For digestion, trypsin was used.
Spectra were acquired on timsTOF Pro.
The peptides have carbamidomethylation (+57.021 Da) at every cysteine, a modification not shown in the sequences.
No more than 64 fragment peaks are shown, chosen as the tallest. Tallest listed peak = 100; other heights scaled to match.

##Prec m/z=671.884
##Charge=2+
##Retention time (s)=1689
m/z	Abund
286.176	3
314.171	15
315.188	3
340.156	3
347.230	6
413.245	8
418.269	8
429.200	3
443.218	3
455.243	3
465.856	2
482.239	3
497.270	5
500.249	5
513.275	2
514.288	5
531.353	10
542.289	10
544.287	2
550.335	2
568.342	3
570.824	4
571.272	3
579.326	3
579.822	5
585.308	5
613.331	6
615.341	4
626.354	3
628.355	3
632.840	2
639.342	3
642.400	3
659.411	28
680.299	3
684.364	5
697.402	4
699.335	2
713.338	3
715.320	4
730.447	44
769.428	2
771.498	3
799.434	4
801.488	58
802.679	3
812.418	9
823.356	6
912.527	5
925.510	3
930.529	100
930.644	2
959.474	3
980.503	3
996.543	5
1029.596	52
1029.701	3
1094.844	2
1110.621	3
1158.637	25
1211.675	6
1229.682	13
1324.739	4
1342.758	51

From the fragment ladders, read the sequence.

The precursor ion at m/z 671.884 carries charge 2+, so its neutral mass is 1341.753 Da.

The y series is read from the C-terminus and starts from water plus a proton (19.018):
y? 347.230: +328.212 = an open gap
y? 418.269: +71.039 = A
y? 531.353: +113.084 = L/I
y? 659.411: +128.058 = Q
y? 730.447: +71.036 = A
y? 801.488: +71.041 = A
y? 930.529: +129.041 = E
y? 1029.596: +99.067 = V
y? 1158.637: +129.041 = E
y? 1229.682: +71.045 = A
From the last y ion to the intact peptide (MH+): 113.08 = L/I

We read the b series from the N-terminus, starting from a proton (1.007):
b? 314.171: +313.164 = an open gap
b? 413.245: +99.074 = V
b? 542.289: +129.044 = E
b? 613.331: +71.042 = A
b? 684.364: +71.033 = A
b? 812.418: +128.054 = Q
b? 925.510: +113.092 = L/I
b? 996.543: +71.033 = A
End of the b ladder to MH+ - H2O: 328.21 = an open gap

So far the sequence reads LAEVEAAQLA[328.212], with masses in place of the unread parts. Each L may be isoleucine.

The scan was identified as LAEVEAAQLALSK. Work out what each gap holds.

328.212: LSK, 328.211 by calculation
Calculated mass 1341.750 Da; observed 1341.753 Da.

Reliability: 0.99
Identified fragments:
* 286.176 = a3
* 314.171 = b3
* 347.230 = y3
* 413.245 = b4
* 418.269 = y4
* 429.200 = internal AEVE
* 514.288 = a5
* 531.353 = y5
* 542.289 = b5
* 570.824 = y11-18^2
* 579.822 = y11^2
* 613.331 = b6
* 615.341 = y12^2
* 659.411 = y6
* 684.364 = b7
* 730.447 = y7
* 801.488 = y8
* 812.418 = b8
* 912.527 = y9-18
* 925.510 = b9
* 930.529 = y9
* 996.543 = b10
* 1029.596 = y10
* 1158.637 = y11
* 1211.675 = y12-18
* 1229.682 = y12
* 1342.758 = precursor